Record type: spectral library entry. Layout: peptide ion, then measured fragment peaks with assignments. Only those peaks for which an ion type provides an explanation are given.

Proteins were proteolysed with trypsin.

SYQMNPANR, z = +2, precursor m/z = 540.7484
101.071	226	immonium Q
136.076	280	immonium Y
158.093	12	y1-NH3
169.097	11	int. PA
175.119	181	y1
184.108	42	int. NP-CO
212.101	22	int. NP
223.107	999	a2
229.129	64	y4(2+)
232.111	33	int. QM-CO
246.090	12	int. MN
251.102	159	b2
260.106	26	int. QM
272.135	32	y2-NH3
283.139	29	int. NPA
286.150	12	y5(2+)
289.161	51	y2
292.129	57	int. YQ
360.198	45	y3
374.149	10	int. QMN
379.161	119	b3
439.240	11	y4-H2O
440.225	105	y4-NH3
457.251	613	y4
554.267	61	y5-NH3
571.294	428	y5
702.334	619	y6
813.366	204	y7-NH3
830.393	457	y7
Probability correct: 99%

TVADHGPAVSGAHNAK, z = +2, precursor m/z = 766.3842
110.072	178	immonium H
173.128	315	a2
201.123	314	b2
253.093	167	int. DH
324.130	160	int. ADH
332.192	292	y3
381.152	101	int. ADHG
469.251	137	y4
496.252	161	y11-NH3(2+)
524.245	339	b5
563.258	148	b6-H2O
573.293	442	y12(2+)
581.269	308	b6
597.310	127	y6
657.811	788	b14(2+)
666.325	406	y14(2+)
684.338	436	y7
693.330	337	b15(2+)
757.375	564	precursor-H2O(2+)
783.408	103	y8
848.423	167	b9
951.497	586	y10
1008.521	999	y11
1063.515	282	b12
1145.577	162	y12
Probability correct: 99%

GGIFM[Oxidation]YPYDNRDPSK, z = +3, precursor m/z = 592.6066
120.081	640	immonium F
129.102	213	y1-H2O
130.086	141	y1-NH3
136.075	282	immonium Y
143.118	178	int. GI-CO
147.112	233	y1
157.097	23	y3-H2O(2+)
171.113	35	int. GI
185.092	28	int. PS
200.139	118	a3
216.134	63	y2-H2O
228.134	267	b3
233.128	152	int. YP-CO
233.164	91	int. IF-CO
234.144	177	y2
261.123	52	int. YP
261.157	91	int. IF
283.111	358	int. M[Oxidation]Y-CO
295.111	578	int. FM[Oxidation]
311.106	25	int. M[Oxidation]Y
313.186	84	y3-H2O
331.197	999	y3
358.688	95	y6(2+)
376.149	67	int. PYD
386.178	157	int. DNR
408.193	18	int. IFM[Oxidation]
458.173	72	int. FM[Oxidation]Y
458.240	60	b5-CH4SO
537.253	55	y9-H2O(2+)
539.213	35	int. YPYD
546.258	600	y9(2+)
602.322	35	y5
618.790	19	y10-H2O(2+)
627.789	464	y10(2+)
669.308	112	y11-CH4SO(2+)
701.307	195	y11(2+)
716.366	265	y6
742.840	131	y12-CH4SO(2+)
761.318	378	int. PYDNRD
774.841	176	y12(2+)
831.389	123	y7
976.442	19	y8-H2O
977.439	23	y8-H2O M+1
994.457	181	y8
1073.500	72	y9-H2O
1091.510	757	y9
1236.567	20	y10-H2O
1254.571	208	y10
Probability correct: 99%

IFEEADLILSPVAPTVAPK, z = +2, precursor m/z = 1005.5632
120.081	187	immonium F
129.102	152	y1-H2O
147.112	145	y1
226.155	101	y2-H2O
233.165	166	a2
244.165	700	y2
261.159	161	b2
268.165	102	int. PVA
300.154	219	int. ADL
315.202	185	y3
330.128	46	int. EEA
342.202	86	int. DLI
369.212	117	int. VAPT
390.201	116	b3
406.159	146	int. FEE
413.239	130	int. ADLI
445.155	77	int. EEAD
466.265	181	int. PVAPT
477.198	106	int. FEEA
519.245	97	b4
612.370	566	y6
683.406	210	y7
687.294	126	b6-H2O
705.308	461	b6
790.395	102	a7
800.379	79	b7-H2O
818.393	412	b7
879.527	909	y9
931.470	137	b8
966.559	785	y10
1079.643	999	y11
1192.727	415	y12
1305.807	94	y13
1420.844	162	y14
Probability correct: 99%

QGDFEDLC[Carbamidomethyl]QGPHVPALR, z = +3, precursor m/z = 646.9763
101.071	73	a1
120.081	759	immonium F
133.043	87	immonium C(cam)
158.092	46	a2
168.076	65	b2-H2O
169.060	81	b2-NH3
175.119	209	y1
186.087	61	b2
201.123	54	int. DL-CO
229.118	42	int. DL
277.117	81	int. FE
283.103	93	b3-H2O
284.087	140	b3-NH3
288.202	36	y2
289.096	44	int. C[Carbamidomethyl]Q
301.113	73	b3
346.713	46	y6(2+)
392.144	74	int. DFE
395.239	46	y7(2+)
423.749	108	y8(2+)
431.154	57	b4-NH3
439.267	36	y4-NH3
456.292	999	y4
479.266	110	y9-NH3(2+)
487.780	43	y9(2+)
555.360	215	y5
559.214	39	b5-H2O
559.282	62	y10-NH3(2+)
567.794	230	y10(2+)
624.336	169	y11(2+)
640.970	369	precursor-H2O(3+)
673.332	53	y12-NH3(2+)
674.240	108	b6-H2O
681.849	295	y12(2+)
683.775	91	b12-H2O(2+)
692.417	75	y6
737.366	91	y13-H2O(2+)
737.867	116	y13-H2O(2+) M+1
746.371	147	y13(2+)
746.873	150	y13(2+) M+1
787.322	50	b7-H2O
789.471	231	y7
819.908	68	y14(2+)
846.492	304	y8
905.934	37	y16(2+)
974.550	105	y9
1132.439	42	b10-H2O
Probability correct: 99%